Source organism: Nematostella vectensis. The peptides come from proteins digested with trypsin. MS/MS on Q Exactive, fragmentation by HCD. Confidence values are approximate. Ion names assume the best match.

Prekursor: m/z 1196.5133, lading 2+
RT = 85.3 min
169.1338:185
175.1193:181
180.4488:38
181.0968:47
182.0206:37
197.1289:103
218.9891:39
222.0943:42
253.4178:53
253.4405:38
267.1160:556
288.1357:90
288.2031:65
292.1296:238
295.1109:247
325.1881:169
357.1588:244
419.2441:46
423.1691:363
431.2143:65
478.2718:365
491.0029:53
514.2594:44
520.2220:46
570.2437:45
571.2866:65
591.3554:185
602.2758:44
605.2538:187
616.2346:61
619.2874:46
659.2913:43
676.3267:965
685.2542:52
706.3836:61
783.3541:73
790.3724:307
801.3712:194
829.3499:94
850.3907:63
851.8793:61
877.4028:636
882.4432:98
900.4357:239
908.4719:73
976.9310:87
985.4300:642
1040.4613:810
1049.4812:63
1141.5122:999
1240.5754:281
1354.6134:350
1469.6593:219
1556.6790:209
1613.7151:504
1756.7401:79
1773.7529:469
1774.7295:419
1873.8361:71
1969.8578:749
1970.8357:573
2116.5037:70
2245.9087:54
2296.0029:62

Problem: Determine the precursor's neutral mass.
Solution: It is 2391.012 Da, since (m/z − 1.00728) × 2 gives that value.

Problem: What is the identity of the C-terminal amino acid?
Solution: Arginine, symbol R.

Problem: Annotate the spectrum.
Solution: 175.1193 = y1, 288.2031 = y2, 419.2441 = y3, 676.3267 = y5, 790.3724 = y6, 877.4028 = y7, 1040.4613 = y8, 1141.5122 = y9, 1240.5754 = y10, 1354.6134 = y11, 1469.6593 = y12, 1556.6790 = y13, 1613.7151 = y14, 1773.7529 = y15, 1969.8578 = y17, 985.4300 = y17²⁺, 295.1109 = b2, 423.1691 = b3, 520.2220 = b4, 619.2874 = b5, 659.2913 = y5-NH3, 976.9310 = y17-NH3²⁺, 267.1160 = a2, 169.1338 = int. PV-CO, 197.1289 = int. PV, 292.1296 = int. YQ, 325.1881 = int. QPV, 357.1588 = int. PVC(+57.02)

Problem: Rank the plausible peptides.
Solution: MYQPVC(+57.02)GSDNVTYSNPC(+57.02)MLR - 99%

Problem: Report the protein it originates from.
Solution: Kazal-like domain-containing protein (NEMVEDRAFT_v1g205537, A7S1Y8), residues 288 to 307 (other genes whose proteins hold it: 1).

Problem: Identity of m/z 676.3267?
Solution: Ion: y5. m/z: 676.3267. Corresponds to the last 5 residues (PCMLR), charge 1+.

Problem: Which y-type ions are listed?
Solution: y1, y2, y3, y5, y6, y7, y8, y9, y10, y11, y12, y13, y14, y15 and y17.